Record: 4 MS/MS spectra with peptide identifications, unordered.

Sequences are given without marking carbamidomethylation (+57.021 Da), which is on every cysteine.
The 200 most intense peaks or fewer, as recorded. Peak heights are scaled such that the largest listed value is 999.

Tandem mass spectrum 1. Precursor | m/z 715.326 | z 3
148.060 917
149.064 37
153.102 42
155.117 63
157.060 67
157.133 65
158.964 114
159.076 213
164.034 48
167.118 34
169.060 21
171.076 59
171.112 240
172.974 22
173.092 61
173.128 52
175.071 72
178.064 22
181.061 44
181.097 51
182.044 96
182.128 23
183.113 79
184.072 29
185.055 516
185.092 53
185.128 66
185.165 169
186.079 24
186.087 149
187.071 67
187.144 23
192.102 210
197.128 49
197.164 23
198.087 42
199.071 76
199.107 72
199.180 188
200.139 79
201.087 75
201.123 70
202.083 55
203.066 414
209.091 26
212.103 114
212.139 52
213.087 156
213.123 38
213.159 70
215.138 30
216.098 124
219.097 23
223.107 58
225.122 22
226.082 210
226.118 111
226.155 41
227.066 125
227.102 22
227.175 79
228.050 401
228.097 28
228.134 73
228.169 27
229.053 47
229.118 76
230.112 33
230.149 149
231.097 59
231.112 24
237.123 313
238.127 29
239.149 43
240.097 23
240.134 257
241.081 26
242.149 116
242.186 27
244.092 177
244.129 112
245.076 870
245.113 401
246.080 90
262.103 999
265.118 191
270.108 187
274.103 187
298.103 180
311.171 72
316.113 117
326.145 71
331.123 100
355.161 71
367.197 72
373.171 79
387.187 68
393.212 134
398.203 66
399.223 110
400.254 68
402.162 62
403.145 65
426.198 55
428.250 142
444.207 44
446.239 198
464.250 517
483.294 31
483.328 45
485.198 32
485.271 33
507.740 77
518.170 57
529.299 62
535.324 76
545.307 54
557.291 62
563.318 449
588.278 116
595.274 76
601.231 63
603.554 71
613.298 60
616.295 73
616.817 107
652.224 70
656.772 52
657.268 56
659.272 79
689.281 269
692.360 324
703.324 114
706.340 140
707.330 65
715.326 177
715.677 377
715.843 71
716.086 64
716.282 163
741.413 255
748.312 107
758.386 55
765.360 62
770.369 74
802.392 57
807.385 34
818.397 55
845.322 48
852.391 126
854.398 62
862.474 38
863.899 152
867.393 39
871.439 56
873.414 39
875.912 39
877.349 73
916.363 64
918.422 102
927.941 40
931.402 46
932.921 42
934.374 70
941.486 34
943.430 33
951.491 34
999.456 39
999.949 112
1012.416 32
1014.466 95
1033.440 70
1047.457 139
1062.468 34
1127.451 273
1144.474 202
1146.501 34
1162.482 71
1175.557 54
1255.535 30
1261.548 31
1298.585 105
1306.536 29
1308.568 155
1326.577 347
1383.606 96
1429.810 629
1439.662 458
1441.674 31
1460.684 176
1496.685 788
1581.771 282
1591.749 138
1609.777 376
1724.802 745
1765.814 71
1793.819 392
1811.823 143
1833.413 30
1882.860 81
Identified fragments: 148.060 = y(1) | 262.103 = y(2) | 265.118 = b(2) | 393.212 = b(3) | 464.250 = b(4) | 563.318 = b(5) | 692.360 = b(6) | 852.391 = b(7) | 1012.416 = b(8) | 1127.451 = b(9) | 1255.535 = b(10) | 1326.577 = b(11) | 1439.662 = b(12) | 1496.685 = b(13) | 1609.777 = b(14) | 1724.802 = b(15) | 1811.823 = b(16) | 1882.860 = b(17) | 244.092 = y(2)-H2O | 245.076 = y(2)-NH3 | 316.113 = y(3)-NH3 | 402.162 = y(4)-H2O | 403.145 = y(4)-NH3 | 518.170 = y(5)-NH3 | 446.239 = b(4)-H2O | 545.307 = b(5)-H2O | 1308.568 = b(11)-H2O | 1591.749 = b(14)-H2O | 1793.819 = b(16)-H2O | 237.123 = a(2) | 535.324 = a(5) | 1298.585 = a(11) | 1581.771 = a(14) | 715.326 = p+++ | 157.133 = int(AL-CO) | 159.076 = int(SA) | 171.112 = int(AV) | 175.071 = int(DS-CO) | 185.055 = int(DS-H2O) | 185.128 = int(AL) | 186.087 = int(AN) | 200.139 = int(KA) | 201.123 = int(VE-CO) | 203.066 = int(DS) | 212.139 = int(TK-H2O) | 229.118 = int(VE) | 230.149 = int(TK) | 242.149 = int(ALG) | 244.129 = int(DK) | 274.103 = int(DSA) | 373.171 = int(GLDS) | 387.187 = int(LDSA) | 399.223 = int(LGLD) | 400.254 = int(TKAV) | 428.250 = int(KAVE) | 149.064 = y(1) isotope | 238.127 = a(2) isotope | 246.080 = y(2)-NH3 isotope
Interpretation: YTKAVECCDKALGLDSANE [99%]
Chemical formula: C88H142N24O34S2; Calculated monoisotopic mass: 2142.9562 Da; Neutral mass: 2142.956 Da

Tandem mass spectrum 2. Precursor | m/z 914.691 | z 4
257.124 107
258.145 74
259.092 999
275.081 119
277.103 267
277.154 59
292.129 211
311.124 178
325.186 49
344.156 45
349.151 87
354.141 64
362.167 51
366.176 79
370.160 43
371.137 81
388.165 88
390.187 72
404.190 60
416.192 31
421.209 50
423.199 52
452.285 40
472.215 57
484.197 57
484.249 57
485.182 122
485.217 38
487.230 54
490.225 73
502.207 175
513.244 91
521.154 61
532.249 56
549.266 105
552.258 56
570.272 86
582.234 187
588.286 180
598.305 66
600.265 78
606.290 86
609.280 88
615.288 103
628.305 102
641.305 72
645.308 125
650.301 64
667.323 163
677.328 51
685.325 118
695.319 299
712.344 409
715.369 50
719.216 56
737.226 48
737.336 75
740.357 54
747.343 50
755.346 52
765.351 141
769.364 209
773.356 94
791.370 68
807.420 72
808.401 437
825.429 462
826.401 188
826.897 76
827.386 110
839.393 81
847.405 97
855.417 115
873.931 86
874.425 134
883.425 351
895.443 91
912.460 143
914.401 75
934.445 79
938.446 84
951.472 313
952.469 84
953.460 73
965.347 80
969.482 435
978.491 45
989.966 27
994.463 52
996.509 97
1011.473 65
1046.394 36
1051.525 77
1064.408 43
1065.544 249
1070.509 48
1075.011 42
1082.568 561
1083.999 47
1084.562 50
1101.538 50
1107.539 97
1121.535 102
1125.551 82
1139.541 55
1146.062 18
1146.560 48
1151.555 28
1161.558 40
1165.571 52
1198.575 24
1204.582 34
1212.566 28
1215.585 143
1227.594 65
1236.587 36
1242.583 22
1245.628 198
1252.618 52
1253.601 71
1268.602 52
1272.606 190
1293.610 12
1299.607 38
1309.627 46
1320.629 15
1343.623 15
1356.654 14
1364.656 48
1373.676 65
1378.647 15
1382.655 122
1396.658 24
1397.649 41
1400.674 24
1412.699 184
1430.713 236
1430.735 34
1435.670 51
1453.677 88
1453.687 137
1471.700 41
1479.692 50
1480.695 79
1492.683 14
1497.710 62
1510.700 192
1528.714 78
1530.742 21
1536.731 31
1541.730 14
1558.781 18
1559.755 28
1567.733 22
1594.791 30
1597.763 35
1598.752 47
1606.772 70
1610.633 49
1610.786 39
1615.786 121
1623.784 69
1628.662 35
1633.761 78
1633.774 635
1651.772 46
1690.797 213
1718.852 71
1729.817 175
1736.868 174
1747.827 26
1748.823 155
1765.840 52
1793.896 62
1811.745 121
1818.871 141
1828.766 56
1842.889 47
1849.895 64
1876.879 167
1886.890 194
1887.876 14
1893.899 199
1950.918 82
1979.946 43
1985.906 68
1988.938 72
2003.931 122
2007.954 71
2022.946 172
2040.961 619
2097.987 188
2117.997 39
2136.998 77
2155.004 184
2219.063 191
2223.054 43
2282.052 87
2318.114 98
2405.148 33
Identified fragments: 277.103 = y(2) | 390.187 = y(3) | 588.286 = y(5) | 645.308 = y(6) | 1215.585 = y(13) | 1272.606 = y(14) | 1400.674 = y(15) | 1471.700 = y(16) | 1528.714 = y(17) | 1886.890 = y(21) | 2040.961 = y(23) | 2097.987 = y(24) | 2155.004 = y(25) | 388.165 = b(3) | 502.207 = b(4) | 712.344 = b(6) | 825.429 = b(7) | 912.460 = b(8) | 969.482 = b(9) | 1082.568 = b(10) | 1245.628 = b(11) | 1373.676 = b(12) | 1430.713 = b(13) | 1558.781 = b(15) | 1615.786 = b(16) | 1633.774 = b(36)++ | 259.092 = y(2)-H2O | 570.272 = y(5)-H2O | 1382.655 = y(15)-H2O | 1453.687 = y(16)-H2O | 1510.700 = y(17)-H2O | 2022.946 = y(23)-H2O | 2136.998 = y(25)-H2O | 371.137 = b(3)-NH3 | 484.197 = b(4)-H2O | 485.182 = b(4)-NH3 | 582.234 = b(5)-NH3 | 695.319 = b(6)-NH3 | 807.420 = b(7)-H2O | 808.401 = b(7)-NH3 | 951.472 = b(9)-H2O | 1065.544 = b(10)-NH3 | 1356.654 = b(12)-NH3 | 1412.699 = b(13)-H2O | 1541.730 = b(15)-NH3 | 1598.752 = b(16)-NH3 | 1849.895 = b(19)-NH3 | 1497.710 = b(33)-NH3++ | 257.124 = int(QGA) | 258.145 = int(ISG) | 275.081 = int(CN) | 277.154 = int(LY) | 292.129 = int(YQ) | 325.186 = int(NPI) | 349.151 = int(YQG) | 366.176 = int(PGPGG) | 404.190 = int(FGAQ) | 416.192 = int(PGGFG) | 421.209 = int(SGLY) | 484.249 = int(PKGGSG) | 485.217 = int(CNPI) | 487.230 = int(PGGFGA) | 513.244 = int(PGPGGF) | 952.469 = b(9)-H2O isotope
Interpretation: QVCNPIISGLYQGAGGPGPGGFGAQGPKGGSGSGPTIEE [99%]
Chemical formula: C157H243N45O54S; Calculated monoisotopic mass: 3654.7373 Da; Neutral mass: 3654.735 Da

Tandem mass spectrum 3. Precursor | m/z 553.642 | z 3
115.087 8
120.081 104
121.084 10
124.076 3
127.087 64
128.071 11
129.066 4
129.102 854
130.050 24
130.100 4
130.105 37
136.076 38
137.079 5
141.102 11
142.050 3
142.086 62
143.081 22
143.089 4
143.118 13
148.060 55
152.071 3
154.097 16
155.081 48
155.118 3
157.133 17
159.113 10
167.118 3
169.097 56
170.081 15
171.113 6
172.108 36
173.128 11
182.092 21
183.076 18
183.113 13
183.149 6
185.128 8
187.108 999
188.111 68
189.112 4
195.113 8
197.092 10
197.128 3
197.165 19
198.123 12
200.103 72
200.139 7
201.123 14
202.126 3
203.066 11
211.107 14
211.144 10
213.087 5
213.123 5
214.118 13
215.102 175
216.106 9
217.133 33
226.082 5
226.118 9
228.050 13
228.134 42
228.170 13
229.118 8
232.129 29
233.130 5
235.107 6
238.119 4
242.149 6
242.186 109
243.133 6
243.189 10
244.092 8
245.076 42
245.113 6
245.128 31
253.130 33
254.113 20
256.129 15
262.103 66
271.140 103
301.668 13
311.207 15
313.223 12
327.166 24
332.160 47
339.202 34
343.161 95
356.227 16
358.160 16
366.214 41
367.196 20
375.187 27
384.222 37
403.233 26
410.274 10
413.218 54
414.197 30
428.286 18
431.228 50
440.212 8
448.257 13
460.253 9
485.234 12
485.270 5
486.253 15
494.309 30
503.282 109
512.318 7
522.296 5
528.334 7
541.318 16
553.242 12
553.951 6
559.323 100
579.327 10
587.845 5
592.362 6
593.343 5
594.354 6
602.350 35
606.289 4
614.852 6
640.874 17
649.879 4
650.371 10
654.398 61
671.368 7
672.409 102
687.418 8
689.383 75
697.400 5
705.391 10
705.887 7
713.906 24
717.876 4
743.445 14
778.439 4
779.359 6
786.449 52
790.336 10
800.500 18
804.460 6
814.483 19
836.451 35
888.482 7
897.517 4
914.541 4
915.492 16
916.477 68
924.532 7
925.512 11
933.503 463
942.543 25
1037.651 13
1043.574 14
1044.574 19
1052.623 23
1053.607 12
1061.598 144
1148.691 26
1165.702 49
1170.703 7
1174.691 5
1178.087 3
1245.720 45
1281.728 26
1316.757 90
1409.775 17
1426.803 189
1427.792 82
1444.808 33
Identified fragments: 148.060 = y(1) | 262.103 = y(2) | 375.187 = y(3) | 503.282 = y(4) | 602.350 = y(5) | 689.383 = y(6) | 836.451 = y(7) | 933.503 = y(8) | 1061.598 = y(9) | 1174.691 = y(10) | 587.845 = y(10)++ | 1245.720 = y(11) | 1316.757 = y(12) | 1444.808 = y(13) | 215.102 = b(2) | 343.161 = b(3) | 414.197 = b(4) | 485.234 = b(5) | 130.050 = y(1)-H2O | 244.092 = y(2)-H2O | 245.076 = y(2)-NH3 | 358.160 = y(3)-NH3 | 485.270 = y(4)-H2O | 486.253 = y(4)-NH3 | 671.368 = y(6)-H2O | 915.492 = y(8)-H2O | 916.477 = y(8)-NH3 | 1044.574 = y(9)-NH3 | 522.296 = y(9)-H2O++ | 579.327 = y(10)-NH3++ | 614.852 = y(11)-NH3++ | 649.879 = y(12)-H2O++ | 650.371 = y(12)-NH3++ | 1426.803 = y(13)-H2O | 713.906 = y(13)-H2O++ | 197.092 = b(2)-H2O | 403.233 = b(8)-H2O++ | 187.108 = a(2) | 115.087 = int(AA-CO) | 143.081 = int(AA) | 157.133 = int(AL-CO) | 172.108 = int(QA-CO) | 185.128 = int(AL) | 200.103 = int(QA) | 200.139 = int(VQ-CO) | 217.133 = int(PF-CO) | 228.134 = int(VQ) | 228.170 = int(VK) | 235.107 = int(FS) | 242.186 = int(LK) | 245.128 = int(PF) | 271.140 = int(QAA) | 313.223 = int(ALK) | 332.160 = int(PFS) | 356.227 = int(KLN) | 384.222 = int(QAAL) | 410.274 = int(ALKP) | 428.286 = int(SVKL) | 431.228 = int(PFSV) | 460.253 = int(KPFS) | 559.323 = int(PFSVK) | 672.409 = int(PFSVKL) | 120.081 = imm(F) | 121.084 = imm(F) isotope | 188.111 = a(2) isotope | 189.112 = a(2) 2nd isotope | 216.106 = b(2) isotope | 243.189 = int(LK) isotope
Interpretation: DVQAALKPFSVKLNE [99%]
Chemical formula: C75H123N19O23; Calculated monoisotopic mass: 1657.9039 Da; Neutral mass: 1657.904 Da

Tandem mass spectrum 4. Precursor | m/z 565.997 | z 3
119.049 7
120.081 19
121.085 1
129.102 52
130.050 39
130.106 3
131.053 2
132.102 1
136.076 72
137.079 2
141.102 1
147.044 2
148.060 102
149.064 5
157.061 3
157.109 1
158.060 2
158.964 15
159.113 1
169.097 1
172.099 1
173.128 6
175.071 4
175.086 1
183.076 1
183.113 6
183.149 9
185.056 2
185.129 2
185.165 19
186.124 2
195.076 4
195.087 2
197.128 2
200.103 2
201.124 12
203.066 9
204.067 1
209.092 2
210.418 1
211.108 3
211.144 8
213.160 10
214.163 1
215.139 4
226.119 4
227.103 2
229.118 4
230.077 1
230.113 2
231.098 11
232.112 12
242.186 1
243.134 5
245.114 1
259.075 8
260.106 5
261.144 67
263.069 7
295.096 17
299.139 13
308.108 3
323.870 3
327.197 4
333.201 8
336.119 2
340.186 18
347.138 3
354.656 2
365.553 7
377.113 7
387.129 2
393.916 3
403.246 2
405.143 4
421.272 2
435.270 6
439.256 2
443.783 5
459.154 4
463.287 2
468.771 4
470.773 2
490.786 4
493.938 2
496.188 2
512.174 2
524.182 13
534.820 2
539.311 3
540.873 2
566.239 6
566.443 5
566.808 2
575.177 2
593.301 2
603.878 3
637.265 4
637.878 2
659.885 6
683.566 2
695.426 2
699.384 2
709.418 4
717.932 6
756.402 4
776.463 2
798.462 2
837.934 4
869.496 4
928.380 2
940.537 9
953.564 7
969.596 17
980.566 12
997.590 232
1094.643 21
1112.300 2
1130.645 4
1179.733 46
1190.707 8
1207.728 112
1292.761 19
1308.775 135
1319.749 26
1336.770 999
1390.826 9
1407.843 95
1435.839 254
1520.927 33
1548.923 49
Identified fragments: 148.060 = y(1) | 261.144 = y(2) | 186.124 = b(3)++ | 435.270 = b(8)++ | 997.590 = b(9) | 1094.643 = b(10) | 1207.728 = b(11) | 1336.770 = b(12) | 1435.839 = b(13) | 1548.923 = b(14) | 130.050 = y(1)-H2O | 243.134 = y(2)-H2O | 980.566 = b(9)-NH3 | 490.786 = b(9)-NH3++ | 539.311 = b(10)-NH3++ | 1190.707 = b(11)-NH3 | 1319.749 = b(12)-NH3 | 659.885 = b(12)-H2O++ | 709.418 = b(13)-H2O++ | 969.596 = a(9) | 1179.733 = a(11) | 1308.775 = a(12) | 1407.843 = a(13) | 1520.927 = a(14) | 183.149 = int(PL-CO) | 185.129 = int(LA) | 185.165 = int(VL-CO) | 197.128 = int(TL-H2O) | 201.124 = int(EV-CO) | 211.108 = int(EV-H2O) | 211.144 = int(PL) | 213.160 = int(VL) | 215.139 = int(TL) | 226.119 = int(QP) | 229.118 = int(EV) | 230.113 = int(TQ) | 340.186 = int(PLE) | 439.256 = int(PLEV) | 131.053 = y(1)-H2O isotope | 149.064 = y(1) isotope | 214.163 = int(VL) isotope
Interpretation: RTLRLAGTQPLEVLE [90%]
Chemical formula: C74H130N22O23; Calculated monoisotopic mass: 1694.9679 Da; Neutral mass: 1694.969 Da

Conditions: Species sampled: Homo sapiens. Experimental condition: strain: HEK 293T cells (expression host); material: purified recombinant Sgk3 protein; extract: GluC digest. The digestion used Glu-C. Acquired on Q Exactive. Processing: isotope clusters collapsed and converted to charge 1; other peaks left as measured.